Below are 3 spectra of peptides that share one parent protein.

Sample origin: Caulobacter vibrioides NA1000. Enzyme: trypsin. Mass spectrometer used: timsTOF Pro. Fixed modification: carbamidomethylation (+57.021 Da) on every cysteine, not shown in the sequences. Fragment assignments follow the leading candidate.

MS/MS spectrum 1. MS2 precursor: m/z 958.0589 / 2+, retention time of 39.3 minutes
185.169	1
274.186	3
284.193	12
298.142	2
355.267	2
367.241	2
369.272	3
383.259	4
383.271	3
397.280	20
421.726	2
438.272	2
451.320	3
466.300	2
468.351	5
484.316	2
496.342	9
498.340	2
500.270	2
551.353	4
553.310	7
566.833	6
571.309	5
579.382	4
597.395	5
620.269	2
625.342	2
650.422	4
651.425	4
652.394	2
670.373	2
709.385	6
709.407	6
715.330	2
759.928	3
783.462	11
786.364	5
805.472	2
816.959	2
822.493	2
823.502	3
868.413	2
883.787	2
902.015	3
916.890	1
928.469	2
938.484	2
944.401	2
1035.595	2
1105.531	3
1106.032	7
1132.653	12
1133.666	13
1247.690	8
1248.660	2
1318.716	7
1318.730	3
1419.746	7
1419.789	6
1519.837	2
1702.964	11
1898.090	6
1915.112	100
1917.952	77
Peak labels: 284.193 (b3) | 397.280 (b4) | 468.351 (a5) | 496.342 (b5) | 553.310 (y4) | 566.833 (y10^2+) | 579.382 (b6-18) | 597.395 (b6) | 650.422 (b7-18) | 652.394 (y5) | 709.407 (y6) | 759.928 (y14^2+) | 783.462 (b8) | 805.472 (y7-17) | 822.493 (y7) | 1035.595 (y9) | 1132.653 (y10) | 1247.690 (y11) | 1318.716 (y12) | 1419.789 (y13) | 1702.964 (y16) | 1915.112 (precursor)
Sequences that fit: {"IVALVTADPNVLGVHQLR": 0.99}

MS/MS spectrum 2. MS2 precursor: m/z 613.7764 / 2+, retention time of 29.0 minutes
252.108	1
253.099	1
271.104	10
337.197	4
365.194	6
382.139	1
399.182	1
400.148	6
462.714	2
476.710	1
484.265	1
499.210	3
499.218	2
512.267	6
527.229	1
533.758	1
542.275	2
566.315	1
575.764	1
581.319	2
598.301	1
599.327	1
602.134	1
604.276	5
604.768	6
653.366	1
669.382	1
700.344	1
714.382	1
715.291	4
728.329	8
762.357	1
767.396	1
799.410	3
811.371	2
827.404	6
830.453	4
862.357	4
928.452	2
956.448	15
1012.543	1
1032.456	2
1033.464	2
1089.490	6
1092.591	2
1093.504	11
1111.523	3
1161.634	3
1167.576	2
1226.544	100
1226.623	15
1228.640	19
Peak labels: 252.108 (b3) | 271.104 (y2) | 337.197 (a4) | 365.194 (b4) | 382.139 (y3-18) | 400.148 (y3) | 484.265 (a5) | 499.218 (y4) | 512.267 (b5) | 604.768 (precursor-18^2+) | 700.344 (a7) | 715.291 (y6) | 728.329 (b7) | 799.410 (a8) | 827.404 (b8) | 862.357 (y7) | 928.452 (a9) | 956.448 (b9) | 1032.456 (y9) | 1033.464 (y9 iso1) | 1089.490 (y10) | 1093.504 (b10) | 1226.544 (precursor)
Sequences that fit: {"HGGLFSEVEHD": 0.99}

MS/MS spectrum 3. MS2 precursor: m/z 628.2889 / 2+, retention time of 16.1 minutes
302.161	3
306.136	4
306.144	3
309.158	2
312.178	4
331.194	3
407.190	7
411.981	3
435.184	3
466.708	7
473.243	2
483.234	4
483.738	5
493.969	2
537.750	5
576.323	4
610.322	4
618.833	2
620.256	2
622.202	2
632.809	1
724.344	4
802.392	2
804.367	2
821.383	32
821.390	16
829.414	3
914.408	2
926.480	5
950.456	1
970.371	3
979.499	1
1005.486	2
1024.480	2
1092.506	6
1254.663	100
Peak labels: 306.144 (b3) | 312.178 (y2) | 407.190 (a4) | 435.184 (b4) | 537.750 (y10-18^2+) | 724.344 (y6) | 804.367 (y7-17) | 821.390 (y7) | 1092.506 (y10)
Sequences that fit: {"YAAEPPDAEHR": 0.99}

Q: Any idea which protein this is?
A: Cation efflux family transporter (CCNA_03756, A0A0H3CFU7).

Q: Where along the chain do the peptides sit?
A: YAAEPPDAEHR (67-77), IVALVTADPNVLGVHQLR (224-241), HGGLFSEVEHD (299-309).

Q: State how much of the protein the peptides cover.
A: 40 of its 309 residues (13%).